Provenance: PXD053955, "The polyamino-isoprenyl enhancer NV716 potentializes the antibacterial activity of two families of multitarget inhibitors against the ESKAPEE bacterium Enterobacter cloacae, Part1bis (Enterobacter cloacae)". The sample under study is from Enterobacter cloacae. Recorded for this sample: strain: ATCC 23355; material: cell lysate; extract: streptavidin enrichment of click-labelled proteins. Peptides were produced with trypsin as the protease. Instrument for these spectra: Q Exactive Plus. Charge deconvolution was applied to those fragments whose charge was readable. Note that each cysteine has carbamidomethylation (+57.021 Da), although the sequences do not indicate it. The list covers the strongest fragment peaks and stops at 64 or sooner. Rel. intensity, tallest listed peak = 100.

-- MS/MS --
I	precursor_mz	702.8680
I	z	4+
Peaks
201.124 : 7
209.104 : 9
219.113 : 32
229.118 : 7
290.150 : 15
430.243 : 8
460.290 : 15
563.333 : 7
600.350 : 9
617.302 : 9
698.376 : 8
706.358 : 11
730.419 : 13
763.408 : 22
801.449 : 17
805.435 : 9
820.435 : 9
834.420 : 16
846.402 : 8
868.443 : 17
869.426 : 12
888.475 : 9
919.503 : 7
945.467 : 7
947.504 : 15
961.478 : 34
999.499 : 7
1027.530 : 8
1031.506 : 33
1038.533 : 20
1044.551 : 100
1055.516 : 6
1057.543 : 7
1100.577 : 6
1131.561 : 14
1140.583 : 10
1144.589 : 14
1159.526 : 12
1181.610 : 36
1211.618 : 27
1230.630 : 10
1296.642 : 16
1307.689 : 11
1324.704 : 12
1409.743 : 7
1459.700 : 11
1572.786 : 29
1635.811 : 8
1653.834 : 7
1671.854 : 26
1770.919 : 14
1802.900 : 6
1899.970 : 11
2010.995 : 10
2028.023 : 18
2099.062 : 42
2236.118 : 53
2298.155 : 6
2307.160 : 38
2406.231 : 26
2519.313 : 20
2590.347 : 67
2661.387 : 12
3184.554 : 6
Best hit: FAALVAHAQEVVLYDHPLQMDLTAR - confident
Chemical formula: C127H198N34O36S; Protein's organism: Enterobacter cloacae; Measured neutral mass: 2807.443 Da; Stretches of unproven order: M20-D21, L22-R25
Identified fragments: {"460.290": "y4", "706.358": "y6", "834.420": "y7", "947.504": "y8", "1044.551": "y9", "1181.610": "y10", "1296.642": "y11", "1459.700": "y12", "1572.786": "y13", "1671.854": "y14", "1770.919": "y15", "1899.970": "y16", "2028.023": "y17", "2099.062": "y18", "2236.118": "y19", "2307.160": "y20", "2406.231": "y21", "2519.313": "y22", "2590.347": "y23", "2661.387": "y24", "219.113": "b2", "290.150": "b3", "1038.533": "b10", "1027.530": "y9-NH3", "1653.834": "y14-H2O", "2010.995": "y17-NH3", "201.124": "EV-CO internal", "209.104": "AH internal", "229.118": "EV internal"}